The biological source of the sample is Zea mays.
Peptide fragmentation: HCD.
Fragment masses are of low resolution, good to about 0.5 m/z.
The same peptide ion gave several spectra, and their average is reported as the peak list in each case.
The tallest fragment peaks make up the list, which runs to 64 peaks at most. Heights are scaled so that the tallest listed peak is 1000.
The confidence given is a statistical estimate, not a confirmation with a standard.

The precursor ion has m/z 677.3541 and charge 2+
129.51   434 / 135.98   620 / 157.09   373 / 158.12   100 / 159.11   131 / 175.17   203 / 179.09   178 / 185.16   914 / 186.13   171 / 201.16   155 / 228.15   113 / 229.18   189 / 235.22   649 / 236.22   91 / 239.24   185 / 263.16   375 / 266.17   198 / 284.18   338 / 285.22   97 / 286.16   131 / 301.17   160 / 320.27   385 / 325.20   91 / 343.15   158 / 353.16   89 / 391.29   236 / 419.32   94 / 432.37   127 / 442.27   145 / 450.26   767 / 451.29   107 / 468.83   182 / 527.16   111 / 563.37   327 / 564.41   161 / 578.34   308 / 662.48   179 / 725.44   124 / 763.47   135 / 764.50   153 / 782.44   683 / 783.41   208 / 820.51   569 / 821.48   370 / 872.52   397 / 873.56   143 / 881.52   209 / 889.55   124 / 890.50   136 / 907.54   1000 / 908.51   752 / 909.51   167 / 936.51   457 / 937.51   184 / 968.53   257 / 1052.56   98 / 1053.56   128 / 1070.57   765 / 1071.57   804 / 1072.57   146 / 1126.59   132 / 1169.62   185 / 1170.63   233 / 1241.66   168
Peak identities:
  135.98 imm. Y
  157.09 a2 or y1-H2O
  175.17 y1
  185.16 b2
  266.17 b3-H2O
  284.18 b3
  286.16 y2-H2O
  419.32 a4
  563.37 y5
  564.41 y5 isotope
  662.48 y6
  763.47 y7
  820.51 y8
  821.48 y8 isotope
  890.50 y9-NH3
  907.54 y9
  1052.56 y10-H2O
  1053.56 y10-NH3
  1070.57 y10
  1169.62 y11
Proposed sequence: IAVYSGTVSATER (confidence 99%)
Theoretical neutral mass: 1352.6936 Da
Matched intensity: 38%
Bond coverage: 8 of 12
Order not shown by the fragments: I1-A2, S9-E12